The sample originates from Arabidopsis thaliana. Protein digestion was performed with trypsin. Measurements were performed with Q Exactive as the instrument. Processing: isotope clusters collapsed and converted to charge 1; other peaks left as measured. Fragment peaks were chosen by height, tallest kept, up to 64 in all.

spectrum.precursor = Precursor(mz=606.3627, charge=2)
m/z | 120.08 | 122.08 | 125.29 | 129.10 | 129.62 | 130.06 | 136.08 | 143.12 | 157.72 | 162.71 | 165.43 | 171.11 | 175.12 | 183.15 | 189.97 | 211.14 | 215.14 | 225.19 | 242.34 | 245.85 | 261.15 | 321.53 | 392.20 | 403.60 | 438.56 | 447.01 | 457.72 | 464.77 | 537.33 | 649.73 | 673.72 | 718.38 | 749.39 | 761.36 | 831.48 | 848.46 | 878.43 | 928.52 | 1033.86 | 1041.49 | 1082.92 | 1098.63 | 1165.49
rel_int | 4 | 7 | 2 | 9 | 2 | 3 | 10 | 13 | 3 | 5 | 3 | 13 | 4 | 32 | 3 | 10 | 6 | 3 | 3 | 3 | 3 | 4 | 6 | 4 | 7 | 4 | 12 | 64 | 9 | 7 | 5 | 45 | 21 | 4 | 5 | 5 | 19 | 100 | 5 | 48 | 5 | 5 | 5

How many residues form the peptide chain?
It has 11 residues.

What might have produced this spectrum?
LGLPILNVMNK
How sure: very strong

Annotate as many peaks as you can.
129.10	y1-H2O
143.12	a2
171.11	b2
183.15	int. LP-CO
211.14	int. LP
261.15	y2
392.20	y3
464.77	y8 2+
537.33	int. PILNV
718.38	y6
831.48	y7
928.52	y8
1098.63	y10

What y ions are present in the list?
y2, y3, y6, y7, y8 and y10.